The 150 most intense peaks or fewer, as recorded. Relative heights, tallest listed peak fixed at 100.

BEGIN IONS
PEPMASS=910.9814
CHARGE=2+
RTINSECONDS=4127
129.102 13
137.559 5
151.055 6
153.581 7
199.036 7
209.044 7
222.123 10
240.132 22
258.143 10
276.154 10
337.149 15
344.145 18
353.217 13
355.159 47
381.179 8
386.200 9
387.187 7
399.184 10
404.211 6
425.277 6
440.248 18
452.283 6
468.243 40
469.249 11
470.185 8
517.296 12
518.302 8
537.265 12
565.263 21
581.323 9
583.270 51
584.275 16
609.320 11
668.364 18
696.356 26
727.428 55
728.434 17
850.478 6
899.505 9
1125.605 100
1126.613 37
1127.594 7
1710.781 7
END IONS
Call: [Gln->pyro-Glu]-QKDLDIPEATPIIQEK
P(correct): 0.99
Alternative assignments: none
PTMs: cyclisation to pyroglutamate on the N-terminus
Molecular formula: C81H133N19O28
Bond coverage: 10 of 15
Measured neutral mass: 1819.948 Da
Fragment ions:
| m/z | ion |
|---|---|
| 276.15 | y2+ |
| 404.21 | y3+ |
| 517.30 | y4+ |
| 727.43 | y6+ |
| 899.51 | y8+ |
| 1125.61 | y10+ |
| 240.13 | b2+ |
| 355.16 | b3+ |
| 468.24 | b4+ |
| 583.27 | b5+ |
| 696.36 | b6+ |
| 129.10 | y1-H2O+ |
| 258.14 | y2-H2O+ |
| 386.20 | y3-H2O+ |
| 387.19 | y3-NH3+ |
| 668.36 | y12-H2O++ |
| 222.12 | b2-H2O+ |
| 337.15 | b3-H2O+ |
| 565.26 | b5-H2O+ |
| 440.25 | a4+ |
| 344.15 | int DLD |
| 399.18 | int PEAT |
| 425.28 | int TPII |
| 452.28 | int PIIQ |
| 581.32 | int PIIQE |
| 609.32 | int PEATPI |
| 469.25 | b4+ isotope |
| 518.30 | y4+ isotope |
| 584.28 | b5+ isotope |
| 728.43 | y6+ isotope |
| 1126.61 | y10+ isotope |

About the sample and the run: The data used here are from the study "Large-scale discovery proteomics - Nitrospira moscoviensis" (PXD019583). The sample derives from Nitrospira moscoviensis. Conditions of this sample: run type: fraction series; strain: M-1; genome: NZ_CP011801.1; material: cells; medium: NOB mineral salts medium with nitrite; setting: membrane bioreactor, steady state; extract: soluble protein fraction, high pH reversed-phase fractionated; fraction: high pH fraction 2. Proteins were cut into peptides with trypsin. The measurements were made on Q Exactive.